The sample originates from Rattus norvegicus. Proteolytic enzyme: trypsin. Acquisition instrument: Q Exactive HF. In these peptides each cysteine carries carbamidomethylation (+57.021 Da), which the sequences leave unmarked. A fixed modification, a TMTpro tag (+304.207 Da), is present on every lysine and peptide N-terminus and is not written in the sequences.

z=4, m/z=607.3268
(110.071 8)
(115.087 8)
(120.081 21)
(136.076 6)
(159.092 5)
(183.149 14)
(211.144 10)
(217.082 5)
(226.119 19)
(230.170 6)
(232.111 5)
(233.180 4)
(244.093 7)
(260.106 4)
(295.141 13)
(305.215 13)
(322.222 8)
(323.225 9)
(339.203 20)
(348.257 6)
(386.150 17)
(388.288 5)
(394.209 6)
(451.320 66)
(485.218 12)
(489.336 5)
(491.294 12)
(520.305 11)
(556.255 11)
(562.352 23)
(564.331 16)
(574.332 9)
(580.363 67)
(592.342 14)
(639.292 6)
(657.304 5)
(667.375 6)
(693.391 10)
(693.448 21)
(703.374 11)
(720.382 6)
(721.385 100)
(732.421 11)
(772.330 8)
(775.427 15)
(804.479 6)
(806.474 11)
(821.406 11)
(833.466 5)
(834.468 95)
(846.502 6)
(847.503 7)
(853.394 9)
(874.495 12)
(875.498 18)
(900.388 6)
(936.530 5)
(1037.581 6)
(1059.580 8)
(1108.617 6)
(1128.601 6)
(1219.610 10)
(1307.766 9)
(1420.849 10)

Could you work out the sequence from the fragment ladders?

At charge 4+, a precursor m/z of 607.3268 gives a neutral mass of 2425.278 Da.

y ions, from the C-terminus, starting at water plus a proton (19.018):
y1 451.320: +432.302 = K(+304.21)
y2 580.363: +129.043 = E
y3 693.448: +113.085 = L/I
y5 936.530: +243.082 = a gap that fits D + Q, or E + N, or G + W (order open)
y6 1037.581: +101.051 = T
y7 1108.617: +71.036 = A
Spacing between the final y ion and MH+: 1317.67 = a gap (residues unknown)

Start at 1.007 (a proton) and follow the b series from the N-terminus:
b1 491.294: +490.287 = W with the terminal +304.21
b2 592.342: +101.048 = T
b3 721.385: +129.043 = E
b4 834.468: +113.083 = L/I
b6 1059.580: +225.112 = a gap that fits P + Q (order open)
b7 1219.610: +160.030 = C(+57.02)

Joining the ladders at b 1219.610 and y 1108.617: 99.07 = V

Result: WTEL<gap 225.112>CVAT<gap 243.082>LEK, incomplete where a mass is shown. L = Leu or Ile.

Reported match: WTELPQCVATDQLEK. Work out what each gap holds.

225.112: PQ, 225.111 by calculation
243.082: DQ, 243.086 by calculation
Total: 2425.281 Da calculated, 2425.278 Da from the precursor.

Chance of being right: 99%
Fragment annotation: b(3) at 721.39, b(4) at 834.47, y(2) at 580.36, y(1) at 451.32, y(2)-H2O at 562.35, y(3) at 693.45, int. LPQ at 339.20, int. PQ at 226.12, int. PQC at 386.15, b(2) at 592.34, int. LP-CO at 183.15, intact tag at 305.22, b(1) at 491.29, int. PQCV at 485.22, a(4) at 806.47, int. PQCVA at 556.26, b(3)-H2O at 703.37, a(3) at 693.39, b(7) at 1219.61, int. LP at 211.14, b(2)-H2O at 574.33, b(6) at 1059.58, int. DQ at 244.09, y(4)-NH3 at 804.48, y(7) at 1108.62, y(6) at 1037.58, int. CV-CO at 232.11, y(5) at 936.53, int. PQCVAT at 657.30, int. TD at 217.08, immonium W at 159.09, int. CV at 260.11